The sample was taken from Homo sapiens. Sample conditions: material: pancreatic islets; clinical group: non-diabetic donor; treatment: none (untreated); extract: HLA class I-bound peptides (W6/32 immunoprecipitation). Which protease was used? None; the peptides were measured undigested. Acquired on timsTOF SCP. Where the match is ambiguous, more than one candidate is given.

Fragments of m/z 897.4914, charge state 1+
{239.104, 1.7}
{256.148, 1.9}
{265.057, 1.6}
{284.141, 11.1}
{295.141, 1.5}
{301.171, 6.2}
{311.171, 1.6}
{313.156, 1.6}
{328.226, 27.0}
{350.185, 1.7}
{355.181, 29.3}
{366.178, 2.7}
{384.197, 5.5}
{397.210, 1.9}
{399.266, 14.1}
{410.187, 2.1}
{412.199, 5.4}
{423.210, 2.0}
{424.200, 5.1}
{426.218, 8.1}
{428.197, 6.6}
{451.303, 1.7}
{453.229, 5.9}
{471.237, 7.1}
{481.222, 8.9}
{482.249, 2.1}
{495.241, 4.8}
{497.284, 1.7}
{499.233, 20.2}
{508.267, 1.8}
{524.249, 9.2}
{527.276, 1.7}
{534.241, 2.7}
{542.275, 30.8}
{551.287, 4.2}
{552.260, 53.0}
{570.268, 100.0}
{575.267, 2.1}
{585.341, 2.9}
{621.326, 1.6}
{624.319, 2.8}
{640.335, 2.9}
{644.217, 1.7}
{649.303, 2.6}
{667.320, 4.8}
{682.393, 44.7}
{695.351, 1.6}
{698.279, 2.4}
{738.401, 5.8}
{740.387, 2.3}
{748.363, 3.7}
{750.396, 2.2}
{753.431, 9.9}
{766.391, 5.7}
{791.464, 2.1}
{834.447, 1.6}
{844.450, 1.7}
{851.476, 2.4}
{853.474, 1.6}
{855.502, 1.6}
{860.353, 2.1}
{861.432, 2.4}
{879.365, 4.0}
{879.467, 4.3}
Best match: GSAPWAPVL
Reliability: 99%
PTMs: none | Elemental formula: C43H64N10O11 | Calculated monoisotopic mass: 896.4756 Da | Mass error: +9.5 ppm | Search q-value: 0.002 | Source protein: Dipeptidyl peptidase 2 (DPP7, Q9UHL4) | Observed mass: 896.484 Da | Order not shown by the fragments: G1-S2
Annotation:
  328.226 y3
  399.266 y4
  585.341 y5
  682.393 y6
  753.431 y7
  313.156 b4
  499.233 b5
  570.268 b6
  667.320 b7
  766.391 b8
  295.141 b4-H2O
  481.222 b5-H2O
  552.260 b6-H2O
  649.303 b7-H2O
  471.237 a5
  542.275 a6
  738.401 a8
  879.467 prec-H2O
  256.148 int. PW-CO
  284.141 int. PW
  355.181 int. APW
  426.218 int. APWA